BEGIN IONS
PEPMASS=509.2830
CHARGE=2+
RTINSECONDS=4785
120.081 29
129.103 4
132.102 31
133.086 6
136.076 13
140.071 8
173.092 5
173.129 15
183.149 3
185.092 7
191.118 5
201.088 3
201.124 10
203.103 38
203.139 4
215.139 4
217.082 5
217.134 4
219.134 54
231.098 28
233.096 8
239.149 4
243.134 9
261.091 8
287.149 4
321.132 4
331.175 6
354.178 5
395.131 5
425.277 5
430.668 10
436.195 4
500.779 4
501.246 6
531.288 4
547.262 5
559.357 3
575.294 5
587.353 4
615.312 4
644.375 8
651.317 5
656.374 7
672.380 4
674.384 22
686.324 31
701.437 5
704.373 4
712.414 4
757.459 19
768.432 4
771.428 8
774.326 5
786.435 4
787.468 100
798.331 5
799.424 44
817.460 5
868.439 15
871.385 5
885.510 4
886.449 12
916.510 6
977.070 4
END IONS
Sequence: TELDRLASL (99%)
Formula: C43H76N12O16 | Calculated mass: 1016.5502 Da | Precursor error: +1.2 ppm | Matched intensity: 50% | Bonds covered: 7 of 8 | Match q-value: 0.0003 | Taxon: Homo sapiens
Peak labels:
  787.468 y7
  219.134 y2
  799.424 b7
  203.103 a2
  132.102 y1
  231.098 b2
  674.384 y6
  201.124 y2-H2O
  243.134 int EL
  656.374 y6-H2O
  916.510 y8
  215.139 int EL-CO
  615.312 b5
  559.357 y5

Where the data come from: Sampled organism(s): Homo sapiens. Sample conditions: material: primary tumor tissue (large intestine); clinical group: colorectal adenocarcinoma; extract: HLA class I peptides (W6/32 immunoprecipitation). Data were acquired on peptides that had not been treated with a protease. Spectra from Orbitrap Ascend.